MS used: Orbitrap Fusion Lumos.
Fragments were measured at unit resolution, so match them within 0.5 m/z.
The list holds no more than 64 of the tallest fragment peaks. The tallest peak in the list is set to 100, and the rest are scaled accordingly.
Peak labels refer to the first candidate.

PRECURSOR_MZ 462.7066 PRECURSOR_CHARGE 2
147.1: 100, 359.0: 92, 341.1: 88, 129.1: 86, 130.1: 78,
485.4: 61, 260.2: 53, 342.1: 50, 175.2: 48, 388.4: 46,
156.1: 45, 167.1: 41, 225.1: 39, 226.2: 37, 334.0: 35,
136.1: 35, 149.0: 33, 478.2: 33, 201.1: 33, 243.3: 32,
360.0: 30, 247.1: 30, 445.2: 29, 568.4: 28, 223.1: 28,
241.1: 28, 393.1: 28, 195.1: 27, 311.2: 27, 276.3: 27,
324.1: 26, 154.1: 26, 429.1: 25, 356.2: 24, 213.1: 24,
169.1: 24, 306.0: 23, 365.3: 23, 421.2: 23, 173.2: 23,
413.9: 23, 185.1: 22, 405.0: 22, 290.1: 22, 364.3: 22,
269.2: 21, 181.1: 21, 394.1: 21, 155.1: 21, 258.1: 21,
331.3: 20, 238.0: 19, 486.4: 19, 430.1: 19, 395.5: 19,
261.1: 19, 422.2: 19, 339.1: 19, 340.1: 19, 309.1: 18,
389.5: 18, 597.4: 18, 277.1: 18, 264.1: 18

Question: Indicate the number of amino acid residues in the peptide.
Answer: Residue count: 8.

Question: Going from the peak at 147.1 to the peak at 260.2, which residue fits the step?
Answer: The spacing of 113.1 matches leucine or isoleucine (L/I), whose residue mass is 113.1.

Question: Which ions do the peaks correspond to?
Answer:
  147.1 y1
  129.1 y1-H2O
  485.4 y5
  260.2 y2
  388.4 y4
  334.0 y6++
  568.4 y6-H3PO4
  241.1 b2-H2O
  413.9 prec-H3PO4++
  331.3 y3
  486.4 y5 isotope

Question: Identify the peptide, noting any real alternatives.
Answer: EET(+79.97)PGALK
P(correct): 0.99

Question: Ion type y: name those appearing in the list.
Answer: y1, y2, y3, y4, y5 and y6.